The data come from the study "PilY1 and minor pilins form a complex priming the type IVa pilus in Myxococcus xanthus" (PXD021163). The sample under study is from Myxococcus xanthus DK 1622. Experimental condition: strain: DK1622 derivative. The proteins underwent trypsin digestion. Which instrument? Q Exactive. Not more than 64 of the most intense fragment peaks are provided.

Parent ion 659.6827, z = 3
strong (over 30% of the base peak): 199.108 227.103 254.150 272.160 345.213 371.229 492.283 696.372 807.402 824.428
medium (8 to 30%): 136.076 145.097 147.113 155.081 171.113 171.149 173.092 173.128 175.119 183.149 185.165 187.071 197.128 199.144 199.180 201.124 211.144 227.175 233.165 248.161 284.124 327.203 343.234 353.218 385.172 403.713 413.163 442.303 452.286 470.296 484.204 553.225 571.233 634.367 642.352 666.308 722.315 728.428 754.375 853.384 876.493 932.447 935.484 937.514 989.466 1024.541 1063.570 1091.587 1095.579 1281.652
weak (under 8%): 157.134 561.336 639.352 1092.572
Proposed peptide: ATVVVPEGEASIQGFFPTK
Match confidence: confident
Mods: none; Elemental formula: C91H141N21O28; Precursor mass error: +0.4 ppm; Share of listed intensity explained: 76%; Backbone bonds with an ion: 14 of 18; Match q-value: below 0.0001; Observed mass: 1976.026 Da
Ions assigned: [(345.21, "y3"), (254.15, "b3-H2O"), (371.23, "b4"), (696.37, "y6"), (824.43, "y7"), (272.16, "b3"), (199.11, "internal PT"), (492.28, "y4"), (227.10, "internal PE"), (807.40, "y7-NH3"), (413.16, "internal PEGE"), (754.38, "y14++"), (147.11, "y1"), (199.14, "internal VV"), (1024.54, "y9"), (343.23, "a4"), (173.09, "b2"), (173.13, "internal TV-CO"), (353.22, "b4-H2O"), (484.20, "internal PEGEA"), (171.15, "internal VV-CO"), (470.30, "b5"), (284.12, "internal PEG"), (1095.58, "y10"), (155.08, "b2-H2O"), (248.16, "y2"), (201.12, "internal TV"), (937.51, "y8"), (327.20, "y3-H2O"), (171.11, "internal PT-CO"), (571.23, "internal PEGEAS"), (935.48, "b10-H2O"), (403.71, "y7-H2O++"), (452.29, "b5-H2O"), (187.07, "internal EG"), (145.10, "a2"), (442.30, "a5"), (197.13, "internal VP"), (639.35, "y5")]